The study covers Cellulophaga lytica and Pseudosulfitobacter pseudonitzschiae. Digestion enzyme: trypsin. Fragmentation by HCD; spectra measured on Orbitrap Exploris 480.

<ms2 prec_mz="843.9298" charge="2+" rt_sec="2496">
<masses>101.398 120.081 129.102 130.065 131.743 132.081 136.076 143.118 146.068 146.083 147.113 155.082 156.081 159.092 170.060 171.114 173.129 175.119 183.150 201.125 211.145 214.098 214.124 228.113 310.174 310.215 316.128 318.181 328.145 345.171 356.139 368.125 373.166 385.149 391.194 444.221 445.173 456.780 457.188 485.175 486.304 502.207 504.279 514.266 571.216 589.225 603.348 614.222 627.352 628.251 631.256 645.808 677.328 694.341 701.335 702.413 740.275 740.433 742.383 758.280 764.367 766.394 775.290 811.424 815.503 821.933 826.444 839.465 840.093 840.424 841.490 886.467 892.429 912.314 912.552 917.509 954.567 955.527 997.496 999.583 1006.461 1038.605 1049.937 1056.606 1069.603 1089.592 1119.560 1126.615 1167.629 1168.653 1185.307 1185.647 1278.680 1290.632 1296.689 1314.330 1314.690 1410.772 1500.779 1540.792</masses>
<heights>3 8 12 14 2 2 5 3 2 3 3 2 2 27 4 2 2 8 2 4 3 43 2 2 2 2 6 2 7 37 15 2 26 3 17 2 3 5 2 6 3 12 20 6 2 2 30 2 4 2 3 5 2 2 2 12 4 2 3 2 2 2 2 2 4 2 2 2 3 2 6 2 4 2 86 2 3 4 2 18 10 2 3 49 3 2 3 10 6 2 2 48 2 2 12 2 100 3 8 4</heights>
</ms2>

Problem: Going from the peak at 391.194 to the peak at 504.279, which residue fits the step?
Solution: The difference is 113.085, which corresponds to leucine or isoleucine (L/I), residue mass 113.084.

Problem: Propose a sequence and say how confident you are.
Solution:
#1 WWEEGSPLVVISER	0.99

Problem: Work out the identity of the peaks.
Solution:
159.092  imm W
173.129  int(IS-CO)
175.119  y1
183.150  int(PL-CO)
201.125  int(IS)
211.145  int(PL)
310.215  int(PLV)
316.128  int(WE)
345.171  a2
373.166  b2
391.194  y3
445.173  int(WEE)
456.780  y8 2+
502.207  b3
504.279  y4
603.348  y5
631.256  b4
702.413  y6
742.383  y13-NH3 2+
815.503  y7
912.552  y8
999.583  y9
1038.605  y10-H2O
1056.606  y10
1167.629  y11-H2O
1185.647  y11
1296.689  y12-H2O
1314.690  y12
1500.779  y13